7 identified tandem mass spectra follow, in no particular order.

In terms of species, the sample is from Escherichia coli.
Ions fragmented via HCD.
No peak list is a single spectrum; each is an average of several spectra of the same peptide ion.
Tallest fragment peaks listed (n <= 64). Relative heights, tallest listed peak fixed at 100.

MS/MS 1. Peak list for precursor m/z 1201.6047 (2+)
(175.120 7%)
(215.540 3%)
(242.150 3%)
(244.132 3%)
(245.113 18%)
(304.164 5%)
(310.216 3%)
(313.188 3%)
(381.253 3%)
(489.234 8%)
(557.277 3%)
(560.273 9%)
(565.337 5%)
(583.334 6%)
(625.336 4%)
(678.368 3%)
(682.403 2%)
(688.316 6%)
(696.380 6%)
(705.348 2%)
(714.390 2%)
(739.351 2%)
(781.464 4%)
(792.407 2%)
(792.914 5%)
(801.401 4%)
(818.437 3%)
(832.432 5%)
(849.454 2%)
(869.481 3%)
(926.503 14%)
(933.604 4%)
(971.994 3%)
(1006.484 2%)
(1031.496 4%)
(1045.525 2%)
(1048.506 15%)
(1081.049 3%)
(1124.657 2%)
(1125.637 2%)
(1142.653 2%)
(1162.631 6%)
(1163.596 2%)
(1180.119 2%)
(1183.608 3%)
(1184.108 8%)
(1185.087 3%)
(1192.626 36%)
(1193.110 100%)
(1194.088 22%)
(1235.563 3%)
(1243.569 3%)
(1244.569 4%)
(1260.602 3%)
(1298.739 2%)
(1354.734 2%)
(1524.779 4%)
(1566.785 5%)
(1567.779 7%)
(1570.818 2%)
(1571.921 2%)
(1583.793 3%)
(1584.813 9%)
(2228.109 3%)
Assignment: QLAFN[Deamidated]MLPLLPDSEGSVREER - 0.90
Matched intensity: 58%; Organism: Escherichia coli
Peaks accounted for:
(175.120 7%) "y1"
(215.540 3%) "none"
(242.150 3%) "b2"
(244.132 3%) "internal-GSV"
(245.113 18%) "none"
(304.164 5%) "y2"
(310.216 3%) "none"
(313.188 3%) "b3"
(381.253 3%) "none"
(489.234 8%) "none"
(557.277 3%) "b5-H2O"
(560.273 9%) "none"
(565.337 5%) "none"
(583.334 6%) "none"
(625.336 4%) "none"
(678.368 3%) "none"
(682.403 2%) "none"
(688.316 6%) "b6-H2O"
(696.380 6%) "none"
(705.348 2%) "none"
(714.390 2%) "none"
(739.351 2%) "none"
(781.464 4%) "none"
(792.407 2%) "y14(2+)"
(792.914 5%) "none"
(801.401 4%) "b7-H2O"
(818.437 3%) "none"
(832.432 5%) "y7"
(849.454 2%) "none"
(869.481 3%) "none"
(926.503 14%) "none"
(933.604 4%) "none"
(971.994 3%) "y17(2+)"
(1006.484 2%) "none"
(1031.496 4%) "y9-NH3"
(1045.525 2%) "y18(2+)"
(1048.506 15%) "y9"
(1081.049 3%) "y19(2+)"
(1124.657 2%) "b10-H2O"
(1125.637 2%) "b10-NH3"
(1142.653 2%) "b10"
(1162.631 6%) "none"
(1163.596 2%) "none"
(1180.119 2%) "none"
(1183.608 3%) "none"
(1184.108 8%) "none"
(1185.087 3%) "none"
(1192.626 36%) "p-H2O(2+)"
(1193.110 100%) "p-NH3(2+)"
(1194.088 22%) "none"
(1235.563 3%) "none"
(1243.569 3%) "y11-NH3"
(1244.569 4%) "y11-NH3+i"
(1260.602 3%) "y11"
(1298.739 2%) "none"
(1354.734 2%) "b12"
(1524.779 4%) "none"
(1566.785 5%) "y14-NH3"
(1567.779 7%) "y14-NH3+i"
(1570.818 2%) "b14"
(1571.921 2%) "none"
(1583.793 3%) "y14"
(1584.813 9%) "none"
(2228.109 3%) "b20"

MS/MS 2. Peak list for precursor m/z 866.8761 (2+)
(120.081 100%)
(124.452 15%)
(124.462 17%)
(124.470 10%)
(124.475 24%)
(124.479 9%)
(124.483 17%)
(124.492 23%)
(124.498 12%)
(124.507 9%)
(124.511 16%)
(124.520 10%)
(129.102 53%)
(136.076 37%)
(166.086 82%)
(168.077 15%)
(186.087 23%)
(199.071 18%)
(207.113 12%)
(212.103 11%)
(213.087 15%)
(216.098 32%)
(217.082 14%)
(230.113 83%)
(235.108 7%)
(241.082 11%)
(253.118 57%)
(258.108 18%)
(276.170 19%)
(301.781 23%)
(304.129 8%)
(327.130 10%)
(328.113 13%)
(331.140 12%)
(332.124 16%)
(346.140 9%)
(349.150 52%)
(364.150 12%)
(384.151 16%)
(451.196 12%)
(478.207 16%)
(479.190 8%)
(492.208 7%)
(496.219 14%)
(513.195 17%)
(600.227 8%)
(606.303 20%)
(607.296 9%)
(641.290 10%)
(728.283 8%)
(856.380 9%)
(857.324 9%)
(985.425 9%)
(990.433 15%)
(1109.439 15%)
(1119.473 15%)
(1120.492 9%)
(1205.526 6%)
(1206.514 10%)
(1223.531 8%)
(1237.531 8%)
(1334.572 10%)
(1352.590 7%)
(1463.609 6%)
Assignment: QGYFKPNGDESQESF - 0.99
Matched intensity: 69%; Organism: Escherichia coli
Peaks accounted for:
(120.081 100%) "imm F"
(124.452 15%) "none"
(124.462 17%) "none"
(124.470 10%) "none"
(124.475 24%) "none"
(124.479 9%) "none"
(124.483 17%) "none"
(124.492 23%) "none"
(124.498 12%) "none"
(124.507 9%) "none"
(124.511 16%) "none"
(124.520 10%) "none"
(129.102 53%) "none"
(136.076 37%) "imm Y"
(166.086 82%) "y1"
(168.077 15%) "b2-H2O"
(186.087 23%) "b2"
(199.071 18%) "internal-ES-H2O"
(207.113 12%) "none"
(212.103 11%) "internal-PN"
(213.087 15%) "none"
(216.098 32%) "internal-SQ"
(217.082 14%) "internal-ES"
(230.113 83%) "internal-QE-CO"
(235.108 7%) "y2-H2O"
(241.082 11%) "none"
(253.118 57%) "y2"
(258.108 18%) "internal-QE"
(276.170 19%) "internal-FK"
(301.781 23%) "none"
(304.129 8%) "none"
(327.130 10%) "none"
(328.113 13%) "none"
(331.140 12%) "b3-H2O"
(332.124 16%) "b3-NH3"
(346.140 9%) "none"
(349.150 52%) "b3"
(364.150 12%) "y3-H2O"
(384.151 16%) "internal-PNGD"
(451.196 12%) "none"
(478.207 16%) "b4-H2O"
(479.190 8%) "b4-NH3"
(492.208 7%) "y4-H2O"
(496.219 14%) "b4"
(513.195 17%) "internal-PNGDE"
(600.227 8%) "internal-PNGDES"
(606.303 20%) "b5-H2O"
(607.296 9%) "b5-H2O+i"
(641.290 10%) "none"
(728.283 8%) "none"
(856.380 9%) "none"
(857.324 9%) "none"
(985.425 9%) "none"
(990.433 15%) "b9-NH3"
(1109.439 15%) "y10"
(1119.473 15%) "b10-NH3"
(1120.492 9%) "b10-NH3+i"
(1205.526 6%) "b11-H2O"
(1206.514 10%) "b11-NH3"
(1223.531 8%) "b11"
(1237.531 8%) "y11"
(1334.572 10%) "b12-NH3"
(1352.590 7%) "none"
(1463.609 6%) "b13-NH3"

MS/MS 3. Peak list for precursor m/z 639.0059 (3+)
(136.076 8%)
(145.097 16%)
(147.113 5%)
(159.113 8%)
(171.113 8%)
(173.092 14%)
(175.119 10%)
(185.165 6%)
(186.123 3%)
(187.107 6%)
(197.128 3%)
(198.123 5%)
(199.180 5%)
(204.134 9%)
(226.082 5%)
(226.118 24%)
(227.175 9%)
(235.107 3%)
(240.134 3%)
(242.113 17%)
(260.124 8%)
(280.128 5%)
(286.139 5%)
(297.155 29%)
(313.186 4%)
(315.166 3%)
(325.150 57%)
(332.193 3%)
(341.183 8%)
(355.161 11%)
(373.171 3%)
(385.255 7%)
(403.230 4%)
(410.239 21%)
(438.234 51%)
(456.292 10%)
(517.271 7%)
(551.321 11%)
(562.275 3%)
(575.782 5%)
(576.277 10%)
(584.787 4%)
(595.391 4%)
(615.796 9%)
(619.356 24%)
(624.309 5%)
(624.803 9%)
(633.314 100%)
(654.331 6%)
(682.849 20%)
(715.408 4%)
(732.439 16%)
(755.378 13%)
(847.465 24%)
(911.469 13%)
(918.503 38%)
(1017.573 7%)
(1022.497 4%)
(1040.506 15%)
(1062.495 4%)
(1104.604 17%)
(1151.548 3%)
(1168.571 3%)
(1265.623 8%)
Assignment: Q[Gln->pyro-Glu]NVLLVPQEGVTHNAQGK - 0.99
Matched intensity: 63%; Organism: Escherichia coli
Peaks accounted for:
(136.076 8%) "none"
(145.097 16%) "none"
(147.113 5%) "y1"
(159.113 8%) "none"
(171.113 8%) "none"
(173.092 14%) "none"
(175.119 10%) "none"
(185.165 6%) "none"
(186.123 3%) "y2-H2O"
(187.107 6%) "y2-NH3"
(197.128 3%) "internal-VP"
(198.123 5%) "internal-PQ-CO"
(199.180 5%) "internal-LL-CO"
(204.134 9%) "y2"
(226.082 5%) "b2"
(226.118 24%) "internal-PQ"
(227.175 9%) "internal-LL"
(235.107 3%) "none"
(240.134 3%) "none"
(242.113 17%) "none"
(260.124 8%) "none"
(280.128 5%) "none"
(286.139 5%) "internal-EGV"
(297.155 29%) "a3"
(313.186 4%) "none"
(315.166 3%) "y3-NH3"
(325.150 57%) "b3"
(332.193 3%) "y3"
(341.183 8%) "none"
(355.161 11%) "internal-PQE"
(373.171 3%) "none"
(385.255 7%) "none"
(403.230 4%) "y4"
(410.239 21%) "a4"
(438.234 51%) "b4"
(456.292 10%) "none"
(517.271 7%) "y5"
(551.321 11%) "b5"
(562.275 3%) "none"
(575.782 5%) "y11-H2O(2+)"
(576.277 10%) "y11-NH3(2+)"
(584.787 4%) "y11(2+)"
(595.391 4%) "none"
(615.796 9%) "none"
(619.356 24%) "none"
(624.309 5%) "y12-H2O(2+)"
(624.803 9%) "y12-NH3(2+)"
(633.314 100%) "y12(2+)"
(654.331 6%) "y6"
(682.849 20%) "y13(2+)"
(715.408 4%) "none"
(732.439 16%) "none"
(755.378 13%) "y7"
(847.465 24%) "none"
(911.469 13%) "y9"
(918.503 38%) "none"
(1017.573 7%) "none"
(1022.497 4%) "y10-H2O"
(1040.506 15%) "y10"
(1062.495 4%) "none"
(1104.604 17%) "none"
(1151.548 3%) "y11-NH3"
(1168.571 3%) "y11"
(1265.623 8%) "y12"

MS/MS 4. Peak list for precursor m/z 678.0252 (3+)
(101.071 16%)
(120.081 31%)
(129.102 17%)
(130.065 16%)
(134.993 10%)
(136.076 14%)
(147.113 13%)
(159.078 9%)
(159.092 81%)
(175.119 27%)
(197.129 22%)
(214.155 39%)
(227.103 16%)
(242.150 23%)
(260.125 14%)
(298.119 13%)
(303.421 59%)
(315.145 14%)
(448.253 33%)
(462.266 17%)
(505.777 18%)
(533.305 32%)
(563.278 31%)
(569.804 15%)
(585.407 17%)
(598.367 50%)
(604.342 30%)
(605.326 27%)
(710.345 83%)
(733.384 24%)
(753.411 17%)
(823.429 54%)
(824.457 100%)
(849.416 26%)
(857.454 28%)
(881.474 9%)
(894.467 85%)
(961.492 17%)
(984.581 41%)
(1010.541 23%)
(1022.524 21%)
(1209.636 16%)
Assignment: QRLSLPEWQAIFDSVSR - 0.99
Matched intensity: 59%
Peaks accounted for:
(101.071 16%) "a1"
(120.081 31%) "imm F"
(129.102 17%) "none"
(130.065 16%) "none"
(134.993 10%) "none"
(136.076 14%) "none"
(147.113 13%) "none"
(159.078 9%) "none"
(159.092 81%) "imm W"
(175.119 27%) "y1"
(197.129 22%) "none"
(214.155 39%) "none"
(227.103 16%) "internal-PE"
(242.150 23%) "none"
(260.125 14%) "none"
(298.119 13%) "none"
(303.421 59%) "none"
(315.145 14%) "internal-WQ"
(448.253 33%) "y4"
(462.266 17%) "none"
(505.777 18%) "b8(2+)"
(533.305 32%) "none"
(563.278 31%) "y5"
(569.804 15%) "b9(2+)"
(585.407 17%) "none"
(598.367 50%) "b5"
(604.342 30%) "none"
(605.326 27%) "b10(2+)"
(710.345 83%) "y6"
(733.384 24%) "none"
(753.411 17%) "none"
(823.429 54%) "y7"
(824.457 100%) "b7"
(849.416 26%) "none"
(857.454 28%) "none"
(881.474 9%) "none"
(894.467 85%) "y8"
(961.492 17%) "none"
(984.581 41%) "none"
(1010.541 23%) "b8"
(1022.524 21%) "y9"
(1209.636 16%) "b10"

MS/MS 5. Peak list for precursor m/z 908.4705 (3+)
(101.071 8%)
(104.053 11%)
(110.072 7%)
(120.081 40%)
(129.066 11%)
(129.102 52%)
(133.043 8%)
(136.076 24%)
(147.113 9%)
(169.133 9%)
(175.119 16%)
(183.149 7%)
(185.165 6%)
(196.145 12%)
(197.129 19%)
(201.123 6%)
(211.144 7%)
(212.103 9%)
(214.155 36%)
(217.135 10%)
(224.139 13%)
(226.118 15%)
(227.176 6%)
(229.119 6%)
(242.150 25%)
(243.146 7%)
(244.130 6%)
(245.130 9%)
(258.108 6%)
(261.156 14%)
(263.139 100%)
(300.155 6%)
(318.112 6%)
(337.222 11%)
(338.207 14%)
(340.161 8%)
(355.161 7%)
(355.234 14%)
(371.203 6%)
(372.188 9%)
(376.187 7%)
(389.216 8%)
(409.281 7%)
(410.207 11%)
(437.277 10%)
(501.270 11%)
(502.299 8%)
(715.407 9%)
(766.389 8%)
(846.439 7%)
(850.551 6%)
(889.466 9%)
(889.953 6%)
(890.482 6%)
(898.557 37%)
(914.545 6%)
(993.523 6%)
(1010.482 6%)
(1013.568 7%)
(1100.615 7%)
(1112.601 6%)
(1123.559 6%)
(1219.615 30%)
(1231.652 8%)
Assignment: QILVFLDAMVMN[Deamidated]KPEFMGGVIQNK - 0.90
Matched intensity: 44%; Organism: Escherichia coli
Peaks accounted for:
(101.071 8%) "a1"
(104.053 11%) "imm M"
(110.072 7%) "none"
(120.081 40%) "imm F"
(129.066 11%) "none"
(129.102 52%) "y1-H2O"
(133.043 8%) "none"
(136.076 24%) "none"
(147.113 9%) "y1"
(169.133 9%) "none"
(175.119 16%) "none"
(183.149 7%) "none"
(185.165 6%) "none"
(196.145 12%) "none"
(197.129 19%) "none"
(201.123 6%) "none"
(211.144 7%) "none"
(212.103 9%) "none"
(214.155 36%) "a2"
(217.135 10%) "none"
(224.139 13%) "b2-H2O"
(226.118 15%) "none"
(227.176 6%) "none"
(229.119 6%) "none"
(242.150 25%) "b2"
(243.146 7%) "y2-H2O"
(244.130 6%) "y2-NH3"
(245.130 9%) "none"
(258.108 6%) "none"
(261.156 14%) "y2"
(263.139 100%) "none"
(300.155 6%) "internal-LDA"
(318.112 6%) "internal-DAM"
(337.222 11%) "b3-H2O"
(338.207 14%) "b3-NH3"
(340.161 8%) "none"
(355.161 7%) "none"
(355.234 14%) "b3"
(371.203 6%) "y3-H2O"
(372.188 9%) "y3-NH3"
(376.187 7%) "internal-FLD"
(389.216 8%) "y3"
(409.281 7%) "none"
(410.207 11%) "none"
(437.277 10%) "b4-NH3"
(501.270 11%) "none"
(502.299 8%) "y4"
(715.407 9%) "y7"
(766.389 8%) "none"
(846.439 7%) "none"
(850.551 6%) "none"
(889.466 9%) "none"
(889.953 6%) "none"
(890.482 6%) "none"
(898.557 37%) "none"
(914.545 6%) "none"
(993.523 6%) "y9"
(1010.482 6%) "none"
(1013.568 7%) "none"
(1100.615 7%) "none"
(1112.601 6%) "none"
(1123.559 6%) "none"
(1219.615 30%) "y11"
(1231.652 8%) "none"

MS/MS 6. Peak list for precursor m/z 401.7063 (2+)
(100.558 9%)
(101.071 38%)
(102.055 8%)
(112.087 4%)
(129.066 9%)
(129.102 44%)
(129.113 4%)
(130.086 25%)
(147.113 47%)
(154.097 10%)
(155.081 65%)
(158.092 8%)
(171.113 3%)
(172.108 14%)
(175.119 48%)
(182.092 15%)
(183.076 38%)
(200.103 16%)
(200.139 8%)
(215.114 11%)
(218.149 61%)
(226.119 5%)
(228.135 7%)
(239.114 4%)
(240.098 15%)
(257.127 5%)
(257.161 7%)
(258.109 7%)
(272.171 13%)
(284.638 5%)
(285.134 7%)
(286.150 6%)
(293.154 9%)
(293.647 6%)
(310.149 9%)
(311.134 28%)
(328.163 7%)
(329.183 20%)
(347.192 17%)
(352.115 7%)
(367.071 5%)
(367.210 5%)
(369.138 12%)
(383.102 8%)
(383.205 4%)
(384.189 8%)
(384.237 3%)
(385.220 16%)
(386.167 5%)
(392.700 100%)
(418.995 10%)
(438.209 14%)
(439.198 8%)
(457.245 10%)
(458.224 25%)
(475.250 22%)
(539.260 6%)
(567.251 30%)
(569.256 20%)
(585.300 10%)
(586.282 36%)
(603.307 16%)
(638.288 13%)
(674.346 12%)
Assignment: QAQQEAK - 0.99
Matched intensity: 69%; Organism: Escherichia coli
Peaks accounted for:
(100.558 9%) "none"
(101.071 38%) "a1"
(102.055 8%) "imm E"
(112.087 4%) "none"
(129.066 9%) "none"
(129.102 44%) "y1-H2O"
(129.113 4%) "none"
(130.086 25%) "y1-NH3"
(147.113 47%) "y1"
(154.097 10%) "none"
(155.081 65%) "none"
(158.092 8%) "none"
(171.113 3%) "none"
(172.108 14%) "a2"
(175.119 48%) "none"
(182.092 15%) "b2-H2O"
(183.076 38%) "b2-NH3"
(200.103 16%) "b2"
(200.139 8%) "y2-H2O"
(215.114 11%) "none"
(218.149 61%) "y2"
(226.119 5%) "none"
(228.135 7%) "none"
(239.114 4%) "none"
(240.098 15%) "internal-QE-H2O"
(257.127 5%) "internal-QQ"
(257.161 7%) "none"
(258.109 7%) "internal-QE"
(272.171 13%) "none"
(284.638 5%) "none"
(285.134 7%) "none"
(286.150 6%) "none"
(293.154 9%) "y5-H2O(2+)"
(293.647 6%) "y5-NH3(2+)"
(310.149 9%) "b3-H2O"
(311.134 28%) "b3-NH3"
(328.163 7%) "b3"
(329.183 20%) "y3-H2O"
(347.192 17%) "y3"
(352.115 7%) "none"
(367.071 5%) "none"
(367.210 5%) "none"
(369.138 12%) "none"
(383.102 8%) "none"
(383.205 4%) "none"
(384.189 8%) "none"
(384.237 3%) "none"
(385.220 16%) "none"
(386.167 5%) "internal-QQE"
(392.700 100%) "p-H2O(2+)"
(418.995 10%) "none"
(438.209 14%) "b4-H2O"
(439.198 8%) "b4-NH3"
(457.245 10%) "y4-H2O"
(458.224 25%) "y4-NH3"
(475.250 22%) "y4"
(539.260 6%) "none"
(567.251 30%) "b5-H2O"
(569.256 20%) "none"
(585.300 10%) "y5-H2O"
(586.282 36%) "y5-NH3"
(603.307 16%) "y5"
(638.288 13%) "b6-H2O"
(674.346 12%) "y6"

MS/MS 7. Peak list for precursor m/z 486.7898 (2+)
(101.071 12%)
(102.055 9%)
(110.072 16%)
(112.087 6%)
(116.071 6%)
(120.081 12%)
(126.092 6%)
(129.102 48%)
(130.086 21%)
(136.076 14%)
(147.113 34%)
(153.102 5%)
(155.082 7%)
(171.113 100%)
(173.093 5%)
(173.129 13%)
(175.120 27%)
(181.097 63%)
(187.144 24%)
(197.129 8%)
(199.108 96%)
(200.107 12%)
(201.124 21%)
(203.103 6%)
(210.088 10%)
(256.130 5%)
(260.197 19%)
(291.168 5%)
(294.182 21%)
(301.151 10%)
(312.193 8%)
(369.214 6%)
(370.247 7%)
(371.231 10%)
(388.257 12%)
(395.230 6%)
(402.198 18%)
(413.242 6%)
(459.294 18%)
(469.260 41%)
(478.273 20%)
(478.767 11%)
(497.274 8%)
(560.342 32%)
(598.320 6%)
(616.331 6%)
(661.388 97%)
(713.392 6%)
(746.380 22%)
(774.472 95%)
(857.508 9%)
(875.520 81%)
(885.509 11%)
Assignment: PTITTAQIK - 0.99
Matched intensity: 75%
Peaks accounted for:
(101.071 12%) "imm Q"
(102.055 9%) "none"
(110.072 16%) "none"
(112.087 6%) "none"
(116.071 6%) "none"
(120.081 12%) "none"
(126.092 6%) "none"
(129.102 48%) "y1-H2O"
(130.086 21%) "y1-NH3"
(136.076 14%) "none"
(147.113 34%) "y1"
(153.102 5%) "none"
(155.082 7%) "internal-TA-H2O"
(171.113 100%) "a2"
(173.093 5%) "internal-TA"
(173.129 13%) "none"
(175.120 27%) "none"
(181.097 63%) "b2-H2O"
(187.144 24%) "none"
(197.129 8%) "none"
(199.108 96%) "b2"
(200.107 12%) "internal-AQ"
(201.124 21%) "none"
(203.103 6%) "internal-TT"
(210.088 10%) "none"
(256.130 5%) "none"
(260.197 19%) "y2"
(291.168 5%) "none"
(294.182 21%) "b3-H2O"
(301.151 10%) "internal-TAQ"
(312.193 8%) "b3"
(369.214 6%) "none"
(370.247 7%) "y3-H2O"
(371.231 10%) "y3-NH3"
(388.257 12%) "y3"
(395.230 6%) "b4-H2O"
(402.198 18%) "internal-TTAQ"
(413.242 6%) "b4"
(459.294 18%) "y4"
(469.260 41%) "none"
(478.273 20%) "p-NH3(2+)"
(478.767 11%) "p-NH3(2+)+i"
(497.274 8%) "none"
(560.342 32%) "y5"
(598.320 6%) "none"
(616.331 6%) "none"
(661.388 97%) "y6"
(713.392 6%) "none"
(746.380 22%) "none"
(774.472 95%) "y7"
(857.508 9%) "y8-H2O"
(875.520 81%) "y8"
(885.509 11%) "none"